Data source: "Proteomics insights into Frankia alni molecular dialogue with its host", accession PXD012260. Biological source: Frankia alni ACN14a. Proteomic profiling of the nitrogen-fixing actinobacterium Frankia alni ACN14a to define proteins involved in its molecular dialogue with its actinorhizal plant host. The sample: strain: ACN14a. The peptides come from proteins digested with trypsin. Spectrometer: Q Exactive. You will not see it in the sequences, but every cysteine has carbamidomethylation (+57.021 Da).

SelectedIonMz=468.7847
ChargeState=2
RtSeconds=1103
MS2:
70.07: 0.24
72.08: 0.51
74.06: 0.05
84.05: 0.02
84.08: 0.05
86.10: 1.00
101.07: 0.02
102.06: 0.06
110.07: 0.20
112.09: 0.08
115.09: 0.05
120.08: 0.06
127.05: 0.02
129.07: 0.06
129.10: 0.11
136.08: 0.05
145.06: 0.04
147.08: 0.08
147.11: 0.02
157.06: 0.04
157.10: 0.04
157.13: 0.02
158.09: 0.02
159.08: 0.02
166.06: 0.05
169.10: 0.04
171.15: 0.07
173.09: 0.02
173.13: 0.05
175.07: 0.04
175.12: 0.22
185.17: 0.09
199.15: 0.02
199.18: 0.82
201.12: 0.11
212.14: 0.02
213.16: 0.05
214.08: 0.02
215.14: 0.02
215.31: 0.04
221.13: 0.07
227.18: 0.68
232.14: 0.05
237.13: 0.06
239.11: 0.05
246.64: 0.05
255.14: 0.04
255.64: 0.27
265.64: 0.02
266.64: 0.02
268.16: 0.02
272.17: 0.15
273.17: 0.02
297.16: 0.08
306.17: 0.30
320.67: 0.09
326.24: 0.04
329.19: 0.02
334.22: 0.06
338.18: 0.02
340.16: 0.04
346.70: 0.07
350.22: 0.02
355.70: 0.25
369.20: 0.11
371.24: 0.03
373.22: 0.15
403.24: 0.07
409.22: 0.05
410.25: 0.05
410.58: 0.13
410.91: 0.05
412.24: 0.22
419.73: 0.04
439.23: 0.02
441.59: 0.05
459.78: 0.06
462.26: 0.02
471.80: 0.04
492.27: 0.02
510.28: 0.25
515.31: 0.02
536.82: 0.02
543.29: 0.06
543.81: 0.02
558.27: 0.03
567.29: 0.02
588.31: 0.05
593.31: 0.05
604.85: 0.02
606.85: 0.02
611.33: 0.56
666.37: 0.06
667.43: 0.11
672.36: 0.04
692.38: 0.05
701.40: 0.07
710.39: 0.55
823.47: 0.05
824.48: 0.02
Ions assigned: 175.12 y1, 272.17 y2, 373.22 y3, 510.28 y4, 255.64 y4²⁺, 611.33 y5, 306.17 y5²⁺, 710.39 y6, 355.70 y6²⁺, 823.47 y7, 412.24 y7²⁺, 227.18 b2, 326.24 b3, 158.09 y1-NH3, 255.14 y2-NH3, 492.27 y4-H2O, 246.64 y4-H2O²⁺, 593.31 y5-H2O, 297.16 y5-H2O²⁺, 692.38 y6-H2O, 346.70 y6-H2O²⁺, 403.24 y7-H2O²⁺, 199.18 a2, 459.78 p-H2O²⁺, 173.13 internal-VT-CO, 185.17 internal-LV-CO, 201.12 internal-VT, 213.16 internal-LV, 239.11 internal-TH, 338.18 internal-VTH, 340.16 internal-THT, 439.23 internal-VTHT, 70.07 imm. P, 72.08 imm. V, 74.06 imm. T, 86.10 imm. L/I, 110.07 imm. H, 112.09 imm. R-NH3
Shortlist:
1. LLVTHTPR, probability 99%
PTMs: none | Formula: C42H73N13O11 | Intensity explained: 74% | Cleavages seen: 7 of 7 | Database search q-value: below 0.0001 | Protein: SUF system FeS cluster assembly SufBD core domain-containing protein (FRAAL4562, Q0RH30) | Protein's organism: Frankia alni | Observed mass: 935.555 Da | Order not shown by the fragments: none